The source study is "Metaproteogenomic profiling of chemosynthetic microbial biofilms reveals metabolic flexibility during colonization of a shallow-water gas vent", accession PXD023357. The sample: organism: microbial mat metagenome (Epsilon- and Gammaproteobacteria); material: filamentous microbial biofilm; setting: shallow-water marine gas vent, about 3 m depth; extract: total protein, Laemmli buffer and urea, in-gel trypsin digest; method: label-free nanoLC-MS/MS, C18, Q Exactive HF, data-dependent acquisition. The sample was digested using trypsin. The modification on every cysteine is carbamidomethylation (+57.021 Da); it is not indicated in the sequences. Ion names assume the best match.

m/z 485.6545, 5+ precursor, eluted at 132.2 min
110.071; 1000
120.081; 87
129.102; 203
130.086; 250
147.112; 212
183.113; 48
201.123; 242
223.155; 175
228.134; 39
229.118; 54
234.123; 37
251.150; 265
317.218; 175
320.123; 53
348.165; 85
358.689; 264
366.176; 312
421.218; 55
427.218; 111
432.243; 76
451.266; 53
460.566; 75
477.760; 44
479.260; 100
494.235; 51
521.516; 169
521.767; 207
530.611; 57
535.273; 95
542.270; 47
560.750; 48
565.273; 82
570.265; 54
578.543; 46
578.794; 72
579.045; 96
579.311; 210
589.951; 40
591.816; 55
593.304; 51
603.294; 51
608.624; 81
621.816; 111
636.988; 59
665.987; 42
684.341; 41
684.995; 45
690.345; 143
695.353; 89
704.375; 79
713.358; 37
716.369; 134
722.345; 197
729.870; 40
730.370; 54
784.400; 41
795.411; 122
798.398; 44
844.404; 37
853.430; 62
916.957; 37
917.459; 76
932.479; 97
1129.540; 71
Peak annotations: 147.112 (y1 +K); 317.218 (y3 +GI); 432.243 (y4 +D); 579.311 (y5 +F); 716.369 (y6 +H); 358.689 (y6++); 853.430 (y7 +H); 427.218 (y7++); 1129.540 (y9 +FE); 565.273 (y9++); 621.816 (y10++ +L); 690.345 (y11++ +H); 460.566 (y11+++); 795.411 (y13++ +PL); 530.611 (y13+++); 916.957 (y15++ +NE); 229.118 (b2 +ID); 479.260 (b4 +IH); 932.479 (b8); 591.816 (b10++ +LH); 129.102 (y1-H2O); 130.086 (y1-NH3); 201.123 (a2); 451.266 (a4); 223.155 (int IH-CO); 228.134 (int IN); 251.150 (int IH); 320.123 (int FDG); 366.176 (int DIH); 494.235 (int HINE); 110.071 (H immonium); 120.081 (F immonium); 917.459 (y15++ iso1)
Sequence: IDIHINEPLHLFEHHFDGIK
Match confidence: fairly confident, 90%
Runners-up: IDLHINEPLHLFEHHFDGIK [doubtful, 5%]
These differ only by I and L, which have the same mass.
Modifications: none; Molecular formula: C113H166N30O30; Theoretical neutral mass: 2423.2386 Da; Precursor mass error: -1.0 ppm; Explained intensity: 70%; Backbone bonds with an ion: 14 of 19; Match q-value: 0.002; Peptide ends: one end was not made by the enzyme